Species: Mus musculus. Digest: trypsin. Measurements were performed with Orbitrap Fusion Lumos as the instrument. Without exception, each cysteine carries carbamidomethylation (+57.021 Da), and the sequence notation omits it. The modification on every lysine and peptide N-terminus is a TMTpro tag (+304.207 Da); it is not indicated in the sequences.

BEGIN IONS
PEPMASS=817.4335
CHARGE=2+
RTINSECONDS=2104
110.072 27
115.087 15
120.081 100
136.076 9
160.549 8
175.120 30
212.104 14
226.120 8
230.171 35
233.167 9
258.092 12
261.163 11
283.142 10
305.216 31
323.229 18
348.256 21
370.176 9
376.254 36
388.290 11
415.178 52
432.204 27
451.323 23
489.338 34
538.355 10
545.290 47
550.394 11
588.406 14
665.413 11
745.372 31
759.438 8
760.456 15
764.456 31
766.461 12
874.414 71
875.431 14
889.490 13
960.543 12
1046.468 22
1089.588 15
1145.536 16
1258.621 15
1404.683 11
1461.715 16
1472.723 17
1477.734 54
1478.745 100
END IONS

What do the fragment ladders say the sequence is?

Precursor m/z 817.4335 at 2+ works out to 1632.852 Da neutral mass.

y series, read from the C-terminus, starting from water plus a proton (19.018):
y1 175.120: +156.102 = R
y3 432.204: +257.084 = a gap (could be C(+57.02) + P, or E + Q, in either order)
y4 545.290: +113.086 = L/I
y6 745.372: +200.082 = a gap (could be A + E, in either order)
y7 874.414: +129.042 = E
y9 1046.468: +172.054 = a gap (could be D + G, in either order)
y10 1145.536: +99.068 = V
y11 1258.621: +113.085 = L/I
Going from the last y ion to the whole peptide (MH+): 375.24 = A with the terminal +304.21

With a proton (1.007) as the starting point, the b ladder from the N-terminus reads:
b1 376.254: +375.247 = A with the terminal +304.21
b2 489.338: +113.084 = L/I
b3 588.406: +99.068 = V
b5 760.456: +172.050 = a gap (could be D + G, in either order)
b6 889.490: +129.034 = E
b7 960.543: +71.053 = A
b8 1089.588: +129.045 = E

Partial sequence: ALV[172.050 Da]EAEL[257.084 Da]R. L is written for L/I.

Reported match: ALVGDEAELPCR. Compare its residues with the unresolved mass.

GD accounts for the 172.050 gap (calc. 172.048).
PC[Carbamidomethyl] accounts for the 257.084 gap (calc. 257.083).
The peptide's calculated mass is 1632.847 Da.

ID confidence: 0.99
Ion assignments:
175.120: y1
258.092: int. PC
305.216: intact tag
348.256: a1
376.254: b1
415.178: y3-NH3
432.204: y3
489.338: b2
545.290: y4
588.406: b3
745.372: y6
760.456: b5
874.414: y7
889.490: b6
960.543: b7
1046.468: y9
1089.588: b8
1145.536: y10
1258.621: y11